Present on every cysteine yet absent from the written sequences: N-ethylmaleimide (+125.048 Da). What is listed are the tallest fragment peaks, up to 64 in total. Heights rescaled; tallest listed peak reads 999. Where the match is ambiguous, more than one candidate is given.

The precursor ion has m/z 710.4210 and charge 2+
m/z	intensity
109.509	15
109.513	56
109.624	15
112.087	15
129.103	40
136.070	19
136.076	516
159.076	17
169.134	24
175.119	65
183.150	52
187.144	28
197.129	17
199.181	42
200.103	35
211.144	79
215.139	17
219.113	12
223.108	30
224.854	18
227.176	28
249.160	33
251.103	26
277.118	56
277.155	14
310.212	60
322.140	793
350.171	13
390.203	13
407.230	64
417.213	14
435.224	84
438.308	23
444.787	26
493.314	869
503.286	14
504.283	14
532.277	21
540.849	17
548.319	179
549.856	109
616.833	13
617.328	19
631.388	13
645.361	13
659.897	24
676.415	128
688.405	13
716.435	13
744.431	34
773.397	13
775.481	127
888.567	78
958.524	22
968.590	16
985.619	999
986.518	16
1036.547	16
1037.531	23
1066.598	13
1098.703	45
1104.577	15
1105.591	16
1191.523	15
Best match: TGYLPLVKPYLR (99%)
Precursor mass error: -0.8 ppm
Matched intensity: 86%
Cleavages seen: 9 of 11
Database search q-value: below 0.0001
From protein: Clathrin heavy chain (Chc, P29742)
Position in protein: 1443-1454
Protein's organism: Drosophila melanogaster
Precursor neutral mass: 1418.827 Da
Peak identities:
- 985.619: y8
- 493.314: y8 2+
- 322.140: b3
- 136.076: imm(Y)
- 548.319: y4
- 676.415: y5
- 775.481: y6
- 549.856: y9 2+
- 435.224: b4
- 211.144: int. LP
- 888.567: y7
- 175.119: y1
- 407.230: a4
- 310.212: int. PLV
- 183.150: int. LP-CO
- 1098.703: y9
- 744.431: b7
- 249.160: int. YL-CO
- 444.787: y7 2+
- 659.897: y11 2+
- 438.308: int. PLVK
- 532.277: b5
- 159.076: b2
- 968.590: y8-NH3
- 112.087: imm(R-NH3)
- 504.283: a5
- 417.213: b4-H2O
- 277.155: int. YL
- 645.361: b6
- 631.388: y10 2+
- 716.435: a7

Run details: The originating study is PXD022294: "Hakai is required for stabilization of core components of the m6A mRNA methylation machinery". Species of origin: Drosophila melanogaster. Experimental condition: strain: S2R+; material: cells; genotype: control knockdown (lacZ dsRNA). Enzyme used for proteolysis: trypsin. Setup: Q Exactive Plus, HCD.